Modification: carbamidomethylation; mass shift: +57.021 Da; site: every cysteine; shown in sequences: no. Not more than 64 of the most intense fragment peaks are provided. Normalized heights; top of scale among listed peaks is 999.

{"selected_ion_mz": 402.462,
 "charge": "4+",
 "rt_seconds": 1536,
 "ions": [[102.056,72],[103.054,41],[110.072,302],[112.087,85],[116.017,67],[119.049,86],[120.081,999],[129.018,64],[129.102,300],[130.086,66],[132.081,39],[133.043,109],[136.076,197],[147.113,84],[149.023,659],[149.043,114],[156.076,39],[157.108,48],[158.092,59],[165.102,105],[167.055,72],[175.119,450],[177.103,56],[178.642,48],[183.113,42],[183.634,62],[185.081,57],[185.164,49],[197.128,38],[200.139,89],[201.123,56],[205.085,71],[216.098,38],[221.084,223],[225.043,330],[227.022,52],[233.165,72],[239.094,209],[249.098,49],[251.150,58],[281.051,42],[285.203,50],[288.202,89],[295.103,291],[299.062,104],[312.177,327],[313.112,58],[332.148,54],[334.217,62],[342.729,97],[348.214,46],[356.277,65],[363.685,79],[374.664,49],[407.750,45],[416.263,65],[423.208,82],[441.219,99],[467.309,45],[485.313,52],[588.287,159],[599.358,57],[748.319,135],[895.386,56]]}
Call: RKVTNLFCFEHR
Confidence: firm
Mods: only the fixed ones
Calculated monoisotopic mass: 1605.8198 Da
Protein: Zinc finger protein-like 1 (ZFPL1, O95159)
Species: Homo sapiens
Measured neutral mass: 1605.819 Da
Residues the ladder does not order: R1-K2, V3-T4
Peak annotations:
102.056 → immonium E
110.072 → immonium H
112.087 → immonium R-NH3
120.081 → immonium F
133.043 → immonium C(cam)
157.108 → y(1)-H2O+
158.092 → y(1)-NH3+
175.119 → y(1)+
183.634 → b(3)-H2O++
285.203 → b(2)+
312.177 → y(2)+
348.214 → b(6)-NH3++
356.277 → a(3)+
374.664 → y(5)++
423.208 → y(3)-H2O+
441.219 → y(3)+
467.309 → b(4)-H2O+
485.313 → b(4)+
588.287 → y(4)+
599.358 → b(5)+
748.319 → y(5)+
895.386 → y(6)+

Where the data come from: In terms of species, the sample is from Homo sapiens. Recorded for this sample: material: primary fibroblasts; treatment: interleukin 1-beta; extract: cytoplasmic fraction; method: Q Exactive, data-dependent, label-free. Proteolysis was carried out with trypsin. Note that fragmentation was by HCD.